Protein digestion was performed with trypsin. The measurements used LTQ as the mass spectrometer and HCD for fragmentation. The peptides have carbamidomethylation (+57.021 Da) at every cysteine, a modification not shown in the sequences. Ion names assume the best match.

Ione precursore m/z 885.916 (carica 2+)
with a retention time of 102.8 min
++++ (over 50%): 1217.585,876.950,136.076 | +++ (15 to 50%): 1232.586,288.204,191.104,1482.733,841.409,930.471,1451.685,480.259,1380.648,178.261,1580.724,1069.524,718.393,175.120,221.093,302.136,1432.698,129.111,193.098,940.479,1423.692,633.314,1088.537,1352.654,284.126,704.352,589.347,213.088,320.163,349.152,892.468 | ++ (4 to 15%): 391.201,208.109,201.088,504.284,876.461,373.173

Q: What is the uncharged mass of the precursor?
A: From (m/z − 1.00728) × 2 we get 1769.817 Da.

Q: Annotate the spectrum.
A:
* 191.104 = y(2)
* 221.093 = b(2)
* 320.163 = b(3)
* 589.347 = b(5)
* 718.393 = b(6)
* 930.471 = b(8)
* 1088.537 = b(10)
* 1217.585 = b(11)
* 1380.648 = b(12)
* 1451.685 = b(13)
* 1580.724 = b(14)
* 302.136 = y(3)-H2O
* 373.173 = y(4)-H2O
* 193.098 = a(2)
* 1352.654 = a(12)
* 1423.692 = a(13)
* 201.088 = AE internal
* 213.088 = PD internal
* 136.076 = imm. Y

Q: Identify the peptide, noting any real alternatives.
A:
* GYVLREPDGTEYAETA - high

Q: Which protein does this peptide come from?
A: Cell cycle response regulator CtrA (ctrA, Q2K4Y9), residues 218 to 233.

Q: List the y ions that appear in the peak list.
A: y2.

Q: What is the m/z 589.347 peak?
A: You are looking at b(5) at m/z 589.347, which corresponds to the first 5 residues (GYVLR), charge 1+.

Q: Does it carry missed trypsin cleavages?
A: 1, C-terminal to R5.